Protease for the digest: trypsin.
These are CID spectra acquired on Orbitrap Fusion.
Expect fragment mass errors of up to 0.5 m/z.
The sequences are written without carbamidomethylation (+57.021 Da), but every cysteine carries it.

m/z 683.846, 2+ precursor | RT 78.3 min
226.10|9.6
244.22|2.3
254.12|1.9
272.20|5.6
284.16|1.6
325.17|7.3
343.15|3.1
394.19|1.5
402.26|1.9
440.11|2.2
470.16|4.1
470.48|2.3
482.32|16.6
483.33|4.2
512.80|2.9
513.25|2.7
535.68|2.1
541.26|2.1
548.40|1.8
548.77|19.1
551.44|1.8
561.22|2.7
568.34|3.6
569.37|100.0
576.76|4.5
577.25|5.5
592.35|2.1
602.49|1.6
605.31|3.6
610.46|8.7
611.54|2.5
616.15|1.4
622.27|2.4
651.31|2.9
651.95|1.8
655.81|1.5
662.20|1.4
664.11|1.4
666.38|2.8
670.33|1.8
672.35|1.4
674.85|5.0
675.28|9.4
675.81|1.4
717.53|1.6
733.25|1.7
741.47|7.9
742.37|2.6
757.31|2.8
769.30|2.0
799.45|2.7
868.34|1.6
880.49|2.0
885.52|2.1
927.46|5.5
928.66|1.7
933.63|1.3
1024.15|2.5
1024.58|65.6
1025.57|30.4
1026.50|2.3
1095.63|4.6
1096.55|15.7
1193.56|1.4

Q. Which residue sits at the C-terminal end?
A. It is arginine (R).

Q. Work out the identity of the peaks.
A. 272.20 y2 +PR; 482.32 y4 +PI; 610.46 y5 +Q; 741.47 y6 +M; 927.46 y7 +W; 1024.58 y8 +P; 512.80 y8²⁺; 576.76 y9²⁺ +K; 343.15 b3 +[Acetyl]-GDK; 440.11 b4 +P; 757.31 b6 +WM; 885.52 b7 +Q; 1095.63 b9 +PI; 548.77 b9²⁺; 592.35 y5-H2O; 325.17 b3-H2O; 674.85 precursor-H2O²⁺; 483.33 y4+i; 611.54 y5+i; 742.37 y6+i; 1025.57 y8+i

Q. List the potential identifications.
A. {"[Acetyl]-GDKPWMQPIPR": "99%"}

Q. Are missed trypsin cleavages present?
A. No.

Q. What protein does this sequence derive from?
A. Uncharacterized protein (AB1Y20_010016, A0AB34K3R1), residues 2 to 12.

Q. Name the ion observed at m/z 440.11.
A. It is b4 at m/z 440.11: the first 4 residues (GDKP), charge 1+.

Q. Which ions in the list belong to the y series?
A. y2, y4, y5, y6, y7, y8 and y9.